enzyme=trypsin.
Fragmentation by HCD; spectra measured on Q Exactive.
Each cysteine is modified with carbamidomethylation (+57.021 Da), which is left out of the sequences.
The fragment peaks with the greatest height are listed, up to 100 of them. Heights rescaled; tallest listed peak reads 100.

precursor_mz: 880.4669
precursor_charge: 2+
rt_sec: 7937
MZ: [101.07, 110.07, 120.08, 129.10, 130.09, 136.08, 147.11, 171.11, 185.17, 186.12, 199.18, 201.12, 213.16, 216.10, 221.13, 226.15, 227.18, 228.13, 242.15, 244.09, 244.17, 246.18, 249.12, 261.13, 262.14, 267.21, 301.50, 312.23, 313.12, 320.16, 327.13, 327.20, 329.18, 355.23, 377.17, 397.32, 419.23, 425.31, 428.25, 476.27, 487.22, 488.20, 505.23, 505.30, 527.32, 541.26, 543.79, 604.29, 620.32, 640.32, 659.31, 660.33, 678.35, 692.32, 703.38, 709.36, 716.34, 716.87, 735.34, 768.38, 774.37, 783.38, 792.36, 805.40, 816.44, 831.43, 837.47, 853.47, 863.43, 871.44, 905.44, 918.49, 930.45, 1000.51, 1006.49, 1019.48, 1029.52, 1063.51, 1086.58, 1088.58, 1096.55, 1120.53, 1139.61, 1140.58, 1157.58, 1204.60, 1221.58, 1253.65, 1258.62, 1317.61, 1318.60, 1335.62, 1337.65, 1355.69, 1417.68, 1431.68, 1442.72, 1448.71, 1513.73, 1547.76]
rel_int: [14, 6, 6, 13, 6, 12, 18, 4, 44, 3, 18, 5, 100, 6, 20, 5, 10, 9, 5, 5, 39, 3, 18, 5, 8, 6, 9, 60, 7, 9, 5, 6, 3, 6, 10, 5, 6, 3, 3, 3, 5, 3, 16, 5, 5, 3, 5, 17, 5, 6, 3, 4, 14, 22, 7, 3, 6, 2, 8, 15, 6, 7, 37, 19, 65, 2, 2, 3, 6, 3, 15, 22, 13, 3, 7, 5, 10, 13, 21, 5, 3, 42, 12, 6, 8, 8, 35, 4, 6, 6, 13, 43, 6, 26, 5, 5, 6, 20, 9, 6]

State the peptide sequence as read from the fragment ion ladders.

With a charge of 2+, the precursor at m/z 880.4669 amounts to 1758.919 Da as a neutral molecule.

y fragments, read from the C-terminus, starting with one water and one proton (19.018):
y1 147.11: +128.09 = K
y2 262.14: +115.03 = D
y3 377.17: +115.03 = D
y4 505.23: +128.06 = Q
y5 604.29: +99.06 = V
y6 735.34: +131.05 = M
y7 792.36: +57.02 = G
y8 905.44: +113.08 = L/I
y9 1006.49: +101.05 = T
y10 1063.51: +57.02 = G
y11 1120.53: +57.02 = G
y12 1221.58: +101.05 = T
y13 1335.62: +114.04 = N
y14 1448.71: +113.09 = L/I
The whole peptide (MH+) lies 311.22 above the last y ion, matching an unresolved gap

The b ladder begins at 1.007 (a proton) and is read from the N-terminus:
b2 213.16: +212.15 = possibly L/I + V (order not shown)
b3 312.23: +99.07 = V
b4 425.31: +113.08 = L/I

Combined: <212.15>VLNTGGTLGMVQDDK. These steps give only the mass of each gap. Mass does not tell L from I, so L stands for either.

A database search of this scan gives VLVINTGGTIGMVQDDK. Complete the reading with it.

VL accounts for the 212.15 gap (calc. 212.152).
Total: 1758.919 Da calculated, 1758.919 Da from the precursor.

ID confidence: 0.99
Fragment annotation:
213.16 b2
312.23 b3
185.17 a2
1335.62 y13
1120.53 y11
792.36 y7
1221.58 y12
1448.71 y14
147.11 y1
604.29 y5
505.23 y4
905.44 y8
101.07 immonium Q
129.10 y1-H2O
1063.51 y10
1318.60 y13-NH3
1139.61 b12-NH3
377.17 y3
228.13 internal IN
262.14 y2
735.34 y6
1006.49 y9
1317.61 y13-H2O
130.09 y1-NH3
216.10 internal NT
327.20 internal VIN
716.34 y14-NH3(2+)
487.22 y4-H2O
244.09 internal QD
1431.68 y14-NH3
397.32 a4
171.11 internal IG
659.31 y13-H2O(2+)
329.18 internal INT
425.31 b4
428.25 internal VINT
488.20 y4-NH3